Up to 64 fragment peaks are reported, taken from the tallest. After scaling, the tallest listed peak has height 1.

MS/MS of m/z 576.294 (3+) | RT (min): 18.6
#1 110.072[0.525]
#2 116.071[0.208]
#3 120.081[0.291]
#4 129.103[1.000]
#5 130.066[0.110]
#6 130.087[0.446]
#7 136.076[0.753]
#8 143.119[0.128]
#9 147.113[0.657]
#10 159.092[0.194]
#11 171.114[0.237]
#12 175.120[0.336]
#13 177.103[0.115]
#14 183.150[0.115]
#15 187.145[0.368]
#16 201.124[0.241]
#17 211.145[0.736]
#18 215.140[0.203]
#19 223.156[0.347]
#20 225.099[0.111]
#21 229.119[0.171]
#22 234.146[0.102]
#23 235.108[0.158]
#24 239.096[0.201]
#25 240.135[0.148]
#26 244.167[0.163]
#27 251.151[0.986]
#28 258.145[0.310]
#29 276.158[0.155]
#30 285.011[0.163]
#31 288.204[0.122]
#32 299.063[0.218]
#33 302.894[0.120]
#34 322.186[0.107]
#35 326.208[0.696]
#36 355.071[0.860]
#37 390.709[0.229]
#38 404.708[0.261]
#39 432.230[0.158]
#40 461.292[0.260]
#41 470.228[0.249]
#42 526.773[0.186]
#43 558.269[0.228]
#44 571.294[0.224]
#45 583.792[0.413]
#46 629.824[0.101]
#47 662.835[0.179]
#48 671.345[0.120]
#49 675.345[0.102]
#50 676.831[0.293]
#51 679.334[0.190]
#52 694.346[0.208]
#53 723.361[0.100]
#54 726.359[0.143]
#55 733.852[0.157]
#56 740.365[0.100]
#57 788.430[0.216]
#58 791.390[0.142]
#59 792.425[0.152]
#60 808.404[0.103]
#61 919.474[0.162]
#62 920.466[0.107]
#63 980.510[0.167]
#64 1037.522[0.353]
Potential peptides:
#1 RKEQEHMINWVEK: 0.99
PTMs: none | Molecular formula: C75H119N23O22S | Source protein: ATP synthase peripheral stalk subunit b, mitochondrial (ATP5PB, P24539) | Organism: Homo sapiens | Observed mass: 1725.860 Da
Assignments: 147.113 (y1) | 276.158 (y2) | 675.345 (y5) | 788.430 (y6) | 919.474 (y7) | 671.345 (b5) | 808.404 (b6) | 404.708 (b6++) | 470.228 (b7++) | 526.773 (b8++) | 583.792 (b9++) | 676.831 (b10++) | 726.359 (b11++) | 129.103 (y1-H2O) | 130.087 (y1-NH3) | 258.145 (y2-H2O) | 130.066 (y2-NH3++) | 791.390 (b6-NH3) | 110.072 (H immonium) | 159.092 (W immonium)

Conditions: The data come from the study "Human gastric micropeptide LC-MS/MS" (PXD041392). The material is from Homo sapiens. The protease here was trypsin. The peptides were measured on Orbitrap Fusion Lumos.